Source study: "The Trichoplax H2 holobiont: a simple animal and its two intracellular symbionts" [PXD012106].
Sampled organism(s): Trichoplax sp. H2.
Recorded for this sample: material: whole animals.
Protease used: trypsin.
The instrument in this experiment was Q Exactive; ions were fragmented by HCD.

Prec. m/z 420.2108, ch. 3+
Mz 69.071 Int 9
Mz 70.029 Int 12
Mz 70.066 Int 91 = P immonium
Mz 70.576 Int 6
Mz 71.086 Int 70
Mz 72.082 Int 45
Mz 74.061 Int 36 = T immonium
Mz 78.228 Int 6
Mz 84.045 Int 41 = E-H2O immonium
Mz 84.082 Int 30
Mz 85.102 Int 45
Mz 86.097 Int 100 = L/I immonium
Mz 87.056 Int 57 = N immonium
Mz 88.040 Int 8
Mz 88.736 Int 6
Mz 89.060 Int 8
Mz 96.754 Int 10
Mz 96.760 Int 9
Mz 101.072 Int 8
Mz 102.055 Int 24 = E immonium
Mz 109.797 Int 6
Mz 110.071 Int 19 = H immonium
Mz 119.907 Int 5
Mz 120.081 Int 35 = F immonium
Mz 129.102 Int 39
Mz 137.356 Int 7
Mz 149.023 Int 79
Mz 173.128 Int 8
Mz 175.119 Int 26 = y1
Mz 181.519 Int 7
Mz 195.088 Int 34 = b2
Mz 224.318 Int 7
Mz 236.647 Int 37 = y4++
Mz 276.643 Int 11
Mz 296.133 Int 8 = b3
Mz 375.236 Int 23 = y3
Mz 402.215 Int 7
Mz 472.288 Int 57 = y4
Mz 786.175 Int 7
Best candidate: GHTFETNPSIR (98%)
Modified residues: none
Formula: C54H83N17O18
Mass error: +0.3 ppm
Matched intensity: 56%
Cleavages seen: 5 of 10
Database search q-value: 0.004
Protein: Nuclear respiratory factor 1 NLS/DNA-binding dimerisation domain-containing protein (TRIADDRAFT_2796, B3S6Y1)
Location: 54-64
Observed mass: 1257.611 Da
Order not fixed by the main ion series: G1-H2, F4-N7, S9-I10